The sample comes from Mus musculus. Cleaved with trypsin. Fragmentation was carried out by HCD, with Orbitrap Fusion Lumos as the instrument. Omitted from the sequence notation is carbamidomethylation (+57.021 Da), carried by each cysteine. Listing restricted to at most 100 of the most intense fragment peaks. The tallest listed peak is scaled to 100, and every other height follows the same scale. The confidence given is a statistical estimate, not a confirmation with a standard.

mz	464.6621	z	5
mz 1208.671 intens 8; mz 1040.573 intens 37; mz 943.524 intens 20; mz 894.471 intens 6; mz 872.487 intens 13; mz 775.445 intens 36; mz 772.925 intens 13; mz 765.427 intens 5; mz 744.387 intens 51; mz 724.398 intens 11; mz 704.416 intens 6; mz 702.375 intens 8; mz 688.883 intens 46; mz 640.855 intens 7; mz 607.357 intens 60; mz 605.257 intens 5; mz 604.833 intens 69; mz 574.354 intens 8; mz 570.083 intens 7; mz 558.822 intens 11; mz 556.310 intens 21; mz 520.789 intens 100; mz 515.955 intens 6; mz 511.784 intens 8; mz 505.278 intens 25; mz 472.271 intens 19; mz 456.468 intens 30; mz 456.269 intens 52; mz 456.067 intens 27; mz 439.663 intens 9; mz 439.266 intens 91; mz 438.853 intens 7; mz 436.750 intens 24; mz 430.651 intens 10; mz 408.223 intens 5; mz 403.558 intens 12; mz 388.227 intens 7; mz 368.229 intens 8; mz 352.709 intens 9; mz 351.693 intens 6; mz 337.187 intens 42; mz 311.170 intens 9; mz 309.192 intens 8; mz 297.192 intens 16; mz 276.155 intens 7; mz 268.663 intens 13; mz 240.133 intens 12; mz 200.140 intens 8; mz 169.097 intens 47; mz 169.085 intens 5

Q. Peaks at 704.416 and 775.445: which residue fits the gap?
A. Gap: 71.029 | Match: alanine (A) | Residue mass: 71.037

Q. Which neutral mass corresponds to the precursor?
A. Multiplying (m/z − 1.00728) by 5 gives a neutral mass of 2318.274 Da.

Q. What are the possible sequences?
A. KPAAAPAPAPAPAPAPAKPK(gg)EEK - 0.95

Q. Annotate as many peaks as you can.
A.
169.097  internal PA
200.140  internal AK
240.133  internal PAA
268.663  b6 2+
276.155  y2
297.192  b3
311.170  internal PAAA
337.187  internal APAP
352.709  b8 2+
368.229  b4
388.227  b9 2+
403.558  y10 3+
408.223  internal PAAAP
436.750  b10 2+
439.266  b5
472.271  b11 2+
505.278  internal PAPAPA
511.784  b12-H2O 2+
520.789  b12 2+
556.310  b13 2+
604.833  b14 2+
607.357  b7
688.883  b16 2+
704.416  b8
724.398  b17 2+
744.387  y5
765.427  internal PAKPK(gg)E
772.925  y14 2+
775.445  b9
872.487  b10
943.524  b11
1040.573  b12
1208.671  b14

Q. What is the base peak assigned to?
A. The signal at m/z 520.789 is annotated b12 2+: the first 12 residues (KPAAAPAPAPAP), charge 2+.

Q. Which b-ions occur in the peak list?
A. b3, b4, b5, b6, b7, b8, b9, b10, b11, b12, b13, b14, b16 and b17.

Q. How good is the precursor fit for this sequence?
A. The computed m/z is 464.6622; the error is therefore -0.2 ppm.

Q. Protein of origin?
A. Myosin light chain 1/3, skeletal muscle isoform (Myl1, P05977), residues 9 to 31.